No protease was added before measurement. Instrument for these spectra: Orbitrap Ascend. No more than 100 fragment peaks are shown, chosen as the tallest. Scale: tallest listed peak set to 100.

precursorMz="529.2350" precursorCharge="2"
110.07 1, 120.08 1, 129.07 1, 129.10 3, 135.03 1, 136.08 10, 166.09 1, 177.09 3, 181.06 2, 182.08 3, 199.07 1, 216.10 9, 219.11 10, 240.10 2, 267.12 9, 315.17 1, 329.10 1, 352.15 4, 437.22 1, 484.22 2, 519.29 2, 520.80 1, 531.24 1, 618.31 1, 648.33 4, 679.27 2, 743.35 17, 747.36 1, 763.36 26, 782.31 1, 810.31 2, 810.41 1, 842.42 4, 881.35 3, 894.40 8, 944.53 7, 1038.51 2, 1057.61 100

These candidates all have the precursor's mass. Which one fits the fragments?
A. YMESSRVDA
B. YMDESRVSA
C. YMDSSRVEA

B fits best.

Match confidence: almost certain
Peak annotations: 763.36 (y7), 136.08 (immonium Y), 267.12 (a2), 894.40 (y8), 648.33 (y6), 177.09 (y2), 519.29 (y5), 782.31 (b6)